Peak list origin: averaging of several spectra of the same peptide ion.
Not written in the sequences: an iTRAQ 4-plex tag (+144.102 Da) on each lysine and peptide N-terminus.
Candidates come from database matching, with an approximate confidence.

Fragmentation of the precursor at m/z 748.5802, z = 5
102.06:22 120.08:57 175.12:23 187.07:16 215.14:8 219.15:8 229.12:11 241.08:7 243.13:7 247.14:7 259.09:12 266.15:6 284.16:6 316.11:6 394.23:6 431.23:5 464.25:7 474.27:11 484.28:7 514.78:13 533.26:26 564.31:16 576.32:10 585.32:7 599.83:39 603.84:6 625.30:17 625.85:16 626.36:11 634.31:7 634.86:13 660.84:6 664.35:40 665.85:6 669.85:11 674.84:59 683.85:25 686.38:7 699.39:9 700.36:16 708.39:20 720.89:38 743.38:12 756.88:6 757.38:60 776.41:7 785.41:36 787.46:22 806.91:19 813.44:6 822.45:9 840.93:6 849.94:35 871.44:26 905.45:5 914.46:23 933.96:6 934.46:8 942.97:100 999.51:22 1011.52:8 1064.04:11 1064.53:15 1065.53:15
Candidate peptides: {"AEKTS[Phospho]PTPSVFVELGEEELEAVTARPEAVER": 0.80, "AEKT[Phospho]SPTPSVFVELGEEELEAVTARPEAVER": 0.15}
Protein match: Bcl-2-like protein 13 (Bcl2l13, P59017)
Location: 339-369
Annotation (best match):
942.97 y17²⁺
757.38 b11²⁺
674.84 b10-H2O²⁺
120.08 imm F
664.35 y12²⁺
599.83 y11²⁺
720.89 y13²⁺
785.41 y14²⁺
849.94 y15²⁺
871.44 b13²⁺
533.26 b7-H2O²⁺
683.85 b10²⁺
175.12 y1
914.46 y16²⁺
787.46 b5-H3PO4
102.06 imm E
999.51 y18²⁺
708.39 b11-H3PO4²⁺
806.91 b12²⁺
625.30 b9-H2O²⁺
564.31 y10²⁺
187.07 internal-GE
700.36 y6
1065.53 b7-H2O
1064.53 y19²⁺ M+1
634.86 b10-H3PO4²⁺
514.78 y9²⁺
259.09 internal-EE
474.27 y4
229.12 internal-VE
1064.04 y19²⁺
822.45 b13-H3PO4²⁺
215.14 internal-EL-CO
219.15 internal-VF-CO
934.46 y17-H2O²⁺ M+1
1011.52 y9-NH3
241.08 internal-EE-H2O
585.32 b9-H3PO4²⁺
247.14 internal-VF
464.25 y8²⁺
243.13 internal-EL
634.31 b9²⁺
776.41 y14-H2O²⁺
840.93 y15-H2O²⁺
316.11 internal-GEE
394.23 b5-H3PO4²⁺
933.96 y17-H2O²⁺
266.15 internal-PSV-H2O
284.16 internal-PSV
905.45 y16-H2O²⁺
431.23 internal-PSVF

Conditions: The sample material stems from Mus musculus. Acquired with HCD fragmentation.